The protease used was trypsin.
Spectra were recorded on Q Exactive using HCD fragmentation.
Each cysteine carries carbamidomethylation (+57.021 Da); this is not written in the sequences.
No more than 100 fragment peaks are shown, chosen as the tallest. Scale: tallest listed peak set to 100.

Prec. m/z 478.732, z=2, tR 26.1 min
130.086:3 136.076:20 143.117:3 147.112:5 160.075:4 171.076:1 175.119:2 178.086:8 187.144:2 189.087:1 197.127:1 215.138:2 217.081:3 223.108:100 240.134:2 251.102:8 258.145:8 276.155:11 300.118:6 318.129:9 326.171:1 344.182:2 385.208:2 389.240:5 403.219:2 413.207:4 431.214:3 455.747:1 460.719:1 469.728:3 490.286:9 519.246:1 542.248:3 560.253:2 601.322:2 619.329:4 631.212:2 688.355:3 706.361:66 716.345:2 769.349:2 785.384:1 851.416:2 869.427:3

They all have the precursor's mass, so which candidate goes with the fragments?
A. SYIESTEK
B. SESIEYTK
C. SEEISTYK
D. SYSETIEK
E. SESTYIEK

D, SYSETIEK. Series b and y, matched ions: 5 for A, 3 for B, 3 for C, 8 for D and 5 for E.

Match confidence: very high, 99%
Fragment assignments: 130.086 y1-NH3, 136.076 Y immonium, 147.112 y1, 187.144 internal TI-CO, 189.087 internal SE-CO, 197.127 internal TI-H2O, 215.138 internal TI, 217.081 internal SE, 223.108 a2, 251.102 b2, 258.145 y2-H2O, 276.155 y2, 300.118 internal SET-H2O, 318.129 internal SET, 326.171 internal ETI-H2O, 344.182 internal ETI, 389.240 y3, 431.214 internal SETI, 469.728 precursor-H2O^2, 490.286 y4, 601.322 y5-H2O, 619.329 y5, 688.355 y6-H2O, 706.361 y6, 851.416 y7-H2O, 869.427 y7